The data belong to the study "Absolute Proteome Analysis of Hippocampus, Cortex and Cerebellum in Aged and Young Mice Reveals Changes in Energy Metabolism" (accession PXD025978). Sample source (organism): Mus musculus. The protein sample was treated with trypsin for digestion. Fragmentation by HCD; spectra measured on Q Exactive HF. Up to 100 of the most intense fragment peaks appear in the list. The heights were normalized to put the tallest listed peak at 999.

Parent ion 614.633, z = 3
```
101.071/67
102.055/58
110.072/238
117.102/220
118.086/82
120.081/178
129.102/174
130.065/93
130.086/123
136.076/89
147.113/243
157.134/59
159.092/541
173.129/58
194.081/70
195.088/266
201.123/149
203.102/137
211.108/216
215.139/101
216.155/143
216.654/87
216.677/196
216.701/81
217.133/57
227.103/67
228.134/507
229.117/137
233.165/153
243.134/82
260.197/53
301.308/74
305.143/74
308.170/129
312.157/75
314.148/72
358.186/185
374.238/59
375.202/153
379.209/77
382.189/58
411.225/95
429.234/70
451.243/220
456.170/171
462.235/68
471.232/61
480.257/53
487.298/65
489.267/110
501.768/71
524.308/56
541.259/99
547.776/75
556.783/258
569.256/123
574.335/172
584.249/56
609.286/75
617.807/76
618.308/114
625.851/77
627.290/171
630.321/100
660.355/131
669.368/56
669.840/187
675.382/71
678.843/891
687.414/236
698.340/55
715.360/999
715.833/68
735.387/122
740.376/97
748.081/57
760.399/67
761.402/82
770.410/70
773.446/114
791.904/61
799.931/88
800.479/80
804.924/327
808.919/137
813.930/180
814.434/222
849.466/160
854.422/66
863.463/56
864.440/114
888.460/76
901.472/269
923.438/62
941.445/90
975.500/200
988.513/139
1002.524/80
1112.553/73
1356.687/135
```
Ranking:
1. GHIATM[Oxidation]LNSWPEDNIK [0.99]
Modifications: oxidation on M6 | Formula: C80H124N22O26S | Monoisotopic mass: 1840.8778 Da | Explained intensity: 32% | Bond coverage: 14 of 15 | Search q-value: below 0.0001 | Protein: NADP-dependent malic enzyme, mitochondrial (Me3, Q8BMF3) | Order not fixed by the main ion series: G1-H2
Peaks accounted for:
* 147.113 = y1
* 260.197 = y2
* 374.238 = y3
* 489.267 = y4
* 618.308 = y5
* 715.360 = y6
* 358.186 = y6^2
* 195.088 = b2
* 308.170 = b3
* 379.209 = b4
* 480.257 = b5
* 627.290 = b6
* 314.148 = b6^2
* 740.376 = b7
* 854.422 = b8
* 941.445 = b9
* 471.232 = b9^2
* 129.102 = y1-18
* 130.086 = y1-17
* 698.340 = y6-17
* 609.286 = b6-18
* 305.143 = b6-18^2
* 923.438 = b9-18
* 456.170 = internal PEDN
* 569.256 = internal PEDNI
* 102.055 = E immonium
* 110.072 = H immonium
* 159.092 = W immonium
Likely also present: VQFIPFHSDLGYRHK (3+, m/z 615.32): b2 228.134, b3 375.202, y5 660.355, y6 773.446, y8 975.500, y9 1112.553, y11 1356.687